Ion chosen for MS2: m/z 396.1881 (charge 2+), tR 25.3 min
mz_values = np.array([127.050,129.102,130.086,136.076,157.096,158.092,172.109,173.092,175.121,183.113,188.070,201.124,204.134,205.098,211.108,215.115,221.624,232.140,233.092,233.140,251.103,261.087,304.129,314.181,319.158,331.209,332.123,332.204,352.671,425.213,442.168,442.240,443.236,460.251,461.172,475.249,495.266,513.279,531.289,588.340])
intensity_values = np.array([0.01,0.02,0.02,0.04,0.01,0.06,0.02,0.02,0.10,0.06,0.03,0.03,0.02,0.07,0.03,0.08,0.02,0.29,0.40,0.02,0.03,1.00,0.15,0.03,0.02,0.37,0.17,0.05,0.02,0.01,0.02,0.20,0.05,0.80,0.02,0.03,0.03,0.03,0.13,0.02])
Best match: N[Ammonia-loss]YAEVGR (75%); else anything else (25%)
Fragment ions:
175.121 → y1
232.140 → y2
331.209 → y3
460.251 → y4
531.289 → y5
261.087 → b2
332.123 → b3
158.092 → y1-NH3
215.115 → y2-NH3
314.181 → y3-NH3
442.240 → y4-H2O
221.624 → y4-H2O(2+)
513.279 → y5-H2O
233.092 → a2
304.129 → a3
129.102 → VG-CO internal
157.096 → VG internal
136.076 → imm(Y)

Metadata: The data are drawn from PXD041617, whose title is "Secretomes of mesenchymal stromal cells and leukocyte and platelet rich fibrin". The sample is from Homo sapiens. Recorded for this sample: material: L-PRF conditioned medium; extract: conditioned medium, 3 kDa ultrafiltration. Cleavage enzyme: trypsin. Instrument = LTQ Orbitrap Elite; fragmentation = HCD.